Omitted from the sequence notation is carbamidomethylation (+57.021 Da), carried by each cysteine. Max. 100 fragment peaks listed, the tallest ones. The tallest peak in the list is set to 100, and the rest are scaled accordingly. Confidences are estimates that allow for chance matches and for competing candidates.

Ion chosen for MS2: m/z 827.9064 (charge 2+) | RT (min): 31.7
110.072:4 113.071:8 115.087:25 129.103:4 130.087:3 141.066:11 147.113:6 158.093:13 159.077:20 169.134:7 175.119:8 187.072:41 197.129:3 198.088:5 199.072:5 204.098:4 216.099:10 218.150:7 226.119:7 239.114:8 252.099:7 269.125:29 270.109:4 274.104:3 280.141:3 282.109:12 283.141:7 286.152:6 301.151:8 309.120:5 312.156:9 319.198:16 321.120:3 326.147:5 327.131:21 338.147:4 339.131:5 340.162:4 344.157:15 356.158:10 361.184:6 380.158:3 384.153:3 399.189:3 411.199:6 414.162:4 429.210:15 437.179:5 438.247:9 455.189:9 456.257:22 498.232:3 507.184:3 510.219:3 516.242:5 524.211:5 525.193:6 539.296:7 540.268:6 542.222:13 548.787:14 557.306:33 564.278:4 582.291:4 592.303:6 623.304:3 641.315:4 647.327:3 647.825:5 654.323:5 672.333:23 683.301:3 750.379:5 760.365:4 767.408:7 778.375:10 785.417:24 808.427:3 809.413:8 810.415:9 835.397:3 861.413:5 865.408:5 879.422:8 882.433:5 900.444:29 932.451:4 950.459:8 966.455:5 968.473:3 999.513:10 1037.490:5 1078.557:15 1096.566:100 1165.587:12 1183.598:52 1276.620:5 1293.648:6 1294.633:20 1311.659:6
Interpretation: GER(+0.98)QSPVDIDTHTAK [99%]
Modifications: citrullination on R3; Calculated monoisotopic mass: 1653.7958 Da
Annotation:
y1: 147.113
y2: 218.150
y3: 319.198
y4: 456.257
y5: 557.306
y6: 672.333
y7: 785.417
y8: 900.444
y9: 999.513
y10: 1096.566
y10^2: 548.787
y11: 1183.598
y11^2: 592.303
y12: 1311.659
b2: 187.072
b3: 344.157
y1-H2O: 129.103
y1-NH3: 130.087
y4-H2O: 438.247
y5-H2O: 539.296
y6-H2O: 654.323
y7-H2O: 767.408
y8-H2O: 882.433
y10-H2O: 1078.557
y11-H2O: 1165.587
y12-H2O: 1293.648
y12-NH3: 1294.633
y12-H2O^2: 647.327
y12-NH3^2: 647.825
b3-H2O: 326.147
b3-NH3: 327.131
b4-NH3: 455.189
b5-NH3: 542.222
b9-NH3: 966.455
a2: 159.077
internal PV-CO: 169.134
internal PV: 197.129
internal QS-H2O: 198.088
internal QS: 216.099
internal TH: 239.114
internal R(+0.98)Q: 286.152
internal PVD: 312.156
internal THT: 340.162
internal SPVD: 399.189
internal THTA: 411.199
internal PVDID: 540.268
internal PVDIDT: 641.315
immonium H: 110.072

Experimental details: Material from Homo sapiens was analysed. The sample: clinical group: histologically normal; time: adult; material: retina; extract: SDS-PAGE gel protein fractionation; method: gel fractionation, LTQ Orbitrap Elite; fraction: 18. The digest was prepared with trypsin. The peptide ions were fragmented by HCD.